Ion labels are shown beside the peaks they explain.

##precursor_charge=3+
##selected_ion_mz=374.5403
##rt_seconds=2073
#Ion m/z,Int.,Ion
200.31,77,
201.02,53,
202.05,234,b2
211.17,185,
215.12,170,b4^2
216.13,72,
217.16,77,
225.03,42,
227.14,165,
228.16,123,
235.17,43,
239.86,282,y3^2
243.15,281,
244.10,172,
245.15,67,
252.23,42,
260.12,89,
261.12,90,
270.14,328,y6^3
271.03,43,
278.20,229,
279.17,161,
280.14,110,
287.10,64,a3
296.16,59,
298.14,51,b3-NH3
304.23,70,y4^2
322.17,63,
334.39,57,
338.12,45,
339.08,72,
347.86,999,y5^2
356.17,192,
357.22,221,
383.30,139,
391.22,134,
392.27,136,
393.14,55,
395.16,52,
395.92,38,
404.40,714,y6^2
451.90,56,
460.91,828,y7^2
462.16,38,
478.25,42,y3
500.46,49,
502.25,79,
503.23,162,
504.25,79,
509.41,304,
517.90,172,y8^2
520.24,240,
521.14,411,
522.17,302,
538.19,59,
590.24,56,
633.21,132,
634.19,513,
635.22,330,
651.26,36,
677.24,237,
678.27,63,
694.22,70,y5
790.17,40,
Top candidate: SNLLSEFRR
Chance of being right: 99%
Runners-up: n/a
Molecular formula: C48H80N16O15
Intensity explained: 38%
From protein: Putative teichuronic acid biosynthesis glycosyltransferase TuaH (tuaH, O32267)
Residues: 145-153
Species: Bacillus subtilis
Residues whose order the peaks leave open: F7-R9

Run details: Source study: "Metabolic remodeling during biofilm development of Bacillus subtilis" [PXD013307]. The sample was obtained from Bacillus subtilis subsp. subtilis NCIB 3610 = ATCC 6051 = DSM 10. Recorded for this sample: strain: NCIB 3610; material: pellicle biofilm cells; time: 28 h. Proteins were digested with trypsin. Fragment ions were generated by HCD. Low-resolution MS/MS; allow 0.5 m/z on fragment masses.